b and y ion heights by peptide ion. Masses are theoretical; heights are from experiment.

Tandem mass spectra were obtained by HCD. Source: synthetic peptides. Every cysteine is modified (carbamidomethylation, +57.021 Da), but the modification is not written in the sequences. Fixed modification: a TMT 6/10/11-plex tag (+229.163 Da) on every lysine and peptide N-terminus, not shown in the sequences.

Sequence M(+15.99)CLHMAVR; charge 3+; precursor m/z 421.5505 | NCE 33
175.119(27) y1
274.187(6) y2
307.166(26) y5 2+
345.224(42) y3
363.708(2) y6 2+
377.206(7) b1
443.723(5) y7 2+
459.714(3) b5 2+
476.265(100) y4
495.232(3) b6 2+
537.236(19) b2
613.324(28) y5
650.320(11) b3
726.408(2) y6
886.439(2) y7

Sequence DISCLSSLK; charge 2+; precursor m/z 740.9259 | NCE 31
345.197(86) b1
376.276(100) y1
458.281(60) b2
489.360(24) y2
545.313(32) b3
576.392(38) y3
663.424(63) y4
705.344(35) b4
776.508(32) y5
818.428(41) b5
905.460(31) b6
936.539(32) y6
992.492(22) b7
1023.571(71) y7
1105.576(36) b8
1136.655(45) y8

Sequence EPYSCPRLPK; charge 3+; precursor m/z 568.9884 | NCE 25
237.168(5) y2 2+
359.213(41) b1
376.276(7) y1
420.287(8) y5 2+
456.266(3) b2
473.328(29) y2
500.302(3) y6 2+
560.276(19) b7 2+
586.413(11) y3
616.818(7) b8 2+
619.329(6) b3
665.345(4) b9 2+
673.876(100) y9 2+
706.361(4) b4
866.392(16) b5

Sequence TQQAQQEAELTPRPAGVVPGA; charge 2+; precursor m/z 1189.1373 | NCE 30
244.129(17) y3
331.218(17) b1
459.276(17) b2
587.335(33) b3
658.372(17) b4
786.431(17) b5
914.489(17) b6
920.531(33) y10
1018.042(33) b17 2+
1021.579(17) y11
1043.532(33) b7
1067.576(100) b18 2+
1134.663(17) y12
1243.612(33) b9
1334.743(17) y14
1356.696(17) b10
1457.743(17) b11

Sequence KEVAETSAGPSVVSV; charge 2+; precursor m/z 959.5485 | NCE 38
118.086(1) y1
205.118(9) y2
304.187(1) y3
587.340(2) y6
587.428(10) b1
602.353(58) b7 2+
637.871(51) b8 2+
666.382(100) b9 2+
714.909(10) b10 2+
715.398(4) y8
716.471(13) b2
758.425(31) b11 2+
807.959(4) b12 2+
815.539(9) b3
857.493(2) b13 2+
886.576(8) b4
1015.619(13) b5
1116.667(7) b6
1203.698(10) b7
1274.736(8) b8
1331.757(11) b9